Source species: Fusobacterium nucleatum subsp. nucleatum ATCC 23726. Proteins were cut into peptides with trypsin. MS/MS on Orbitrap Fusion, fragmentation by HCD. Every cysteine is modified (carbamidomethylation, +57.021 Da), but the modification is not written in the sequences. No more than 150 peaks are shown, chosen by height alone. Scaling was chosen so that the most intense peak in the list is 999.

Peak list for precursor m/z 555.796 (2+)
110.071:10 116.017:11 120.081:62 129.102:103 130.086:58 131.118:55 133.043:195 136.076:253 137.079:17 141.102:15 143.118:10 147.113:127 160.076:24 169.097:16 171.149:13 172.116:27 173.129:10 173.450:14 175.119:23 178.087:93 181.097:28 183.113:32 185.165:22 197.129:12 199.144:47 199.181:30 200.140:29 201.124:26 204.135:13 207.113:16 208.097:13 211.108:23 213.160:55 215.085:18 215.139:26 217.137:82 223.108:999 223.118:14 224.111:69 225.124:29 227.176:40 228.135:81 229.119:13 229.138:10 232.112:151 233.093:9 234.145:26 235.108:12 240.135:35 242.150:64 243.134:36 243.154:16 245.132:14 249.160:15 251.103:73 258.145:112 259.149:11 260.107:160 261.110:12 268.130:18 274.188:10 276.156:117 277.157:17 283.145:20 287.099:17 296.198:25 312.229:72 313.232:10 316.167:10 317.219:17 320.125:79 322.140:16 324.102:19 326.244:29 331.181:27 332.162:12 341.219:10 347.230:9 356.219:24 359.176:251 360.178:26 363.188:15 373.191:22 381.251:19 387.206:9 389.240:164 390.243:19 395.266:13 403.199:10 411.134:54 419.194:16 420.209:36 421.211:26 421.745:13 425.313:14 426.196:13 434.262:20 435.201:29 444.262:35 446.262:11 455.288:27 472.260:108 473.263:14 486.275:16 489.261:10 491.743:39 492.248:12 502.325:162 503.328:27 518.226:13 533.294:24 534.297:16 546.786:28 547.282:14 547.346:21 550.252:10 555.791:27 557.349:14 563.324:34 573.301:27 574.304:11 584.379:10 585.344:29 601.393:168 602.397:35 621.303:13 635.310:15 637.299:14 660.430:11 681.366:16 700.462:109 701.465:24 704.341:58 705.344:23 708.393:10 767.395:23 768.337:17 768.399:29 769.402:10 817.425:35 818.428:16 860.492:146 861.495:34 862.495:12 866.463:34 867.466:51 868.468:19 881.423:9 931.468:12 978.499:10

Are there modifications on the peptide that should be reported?
None to report.

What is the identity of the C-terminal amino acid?
K (lysine).

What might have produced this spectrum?
  SYCVVLLEK	very high, 99%

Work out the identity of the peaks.
129.102	y1-H2O+
130.086	y1-NH3+
133.043	imm C(cam)
136.076	imm Y
137.079	imm Y M+1
147.113	y1+
171.149	VV-CO internal
185.165	VL-CO internal
199.144	VV internal
199.181	LL-CO internal
213.160	VL internal
215.139	LE-CO internal
223.108	a2+
224.111	a2+ M+1
225.124	LE-H2O internal
227.176	LL internal
232.112	CV-CO internal
233.093	b2-H2O+
243.134	LE internal
251.103	b2+
258.145	y2-H2O+
259.149	y2-H2O+ M+1
260.107	CV internal
261.110	CV internal M+1
276.156	y2+
277.157	y2+ M+1
312.229	VVL internal
313.232	VVL internal M+1
324.102	YC internal
326.244	VLL internal
356.219	LLE internal
359.176	CVV internal
360.178	CVV internal M+1
389.240	y3+
390.243	y3+ M+1
411.134	b3+
421.745	y7-H2O++
425.313	VVLL internal
455.288	VLLE internal
472.260	CVVL internal
473.263	CVVL internal M+1
502.325	y4+
503.328	y4+ M+1
601.393	y5+
602.397	y5+ M+1
700.462	y6+
701.465	y6+ M+1
704.341	b6-H2O+
705.344	b6-H2O+ M+1
817.425	b7-H2O+
818.428	b7-H2O+ M+1
860.492	y7+
861.495	y7+ M+1
862.495	y7+ M+2
Another precursor seems to contribute: LQVSFLGSEK, charge 2, m/z 554.31; its peaks: b2+ 242.150, b3+ 341.219, y3+ 363.188, y4+ 420.209, y5+ 533.294, y7+ 767.395, y8+ 866.463